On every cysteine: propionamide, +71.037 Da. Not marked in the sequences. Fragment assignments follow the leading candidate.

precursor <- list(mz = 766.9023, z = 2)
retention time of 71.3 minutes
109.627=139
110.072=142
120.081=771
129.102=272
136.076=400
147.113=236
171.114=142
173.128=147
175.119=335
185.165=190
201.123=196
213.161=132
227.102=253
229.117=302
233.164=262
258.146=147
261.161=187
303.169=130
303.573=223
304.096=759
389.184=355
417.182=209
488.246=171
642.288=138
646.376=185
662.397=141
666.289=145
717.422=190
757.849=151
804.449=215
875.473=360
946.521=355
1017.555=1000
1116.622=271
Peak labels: 147.113 is y1; 646.376 is y6; 717.422 is y7; 804.449 is y8; 875.473 is y9; 946.521 is y10; 1017.555 is y11; 1116.622 is y12; 304.096 is b3; 417.182 is b4; 129.102 is y1-H2O; 389.184 is a4; 171.114 is VA internal; 173.128 is VT-CO internal; 185.165 is LV-CO internal; 201.123 is VT internal; 213.161 is LV internal; 229.117 is DL internal; 258.146 is SAV internal
Peptide: MGDLVAAASAVTEAVK
How sure: 99%
Modifications: none | Elemental formula: C65H113N17O23S | Bond coverage: 9 of 15 | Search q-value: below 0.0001 | Neutral mass: 1531.790 Da

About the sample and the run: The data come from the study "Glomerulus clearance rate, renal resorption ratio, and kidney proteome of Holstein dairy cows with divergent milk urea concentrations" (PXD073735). Origin (species): Bos taurus. Experimental condition: strain: German Holstein; material: kidney cortex and medulla; medium: total mixed ration, 15% crude protein. Digestion enzyme: trypsin. Instrument: Q Exactive HF.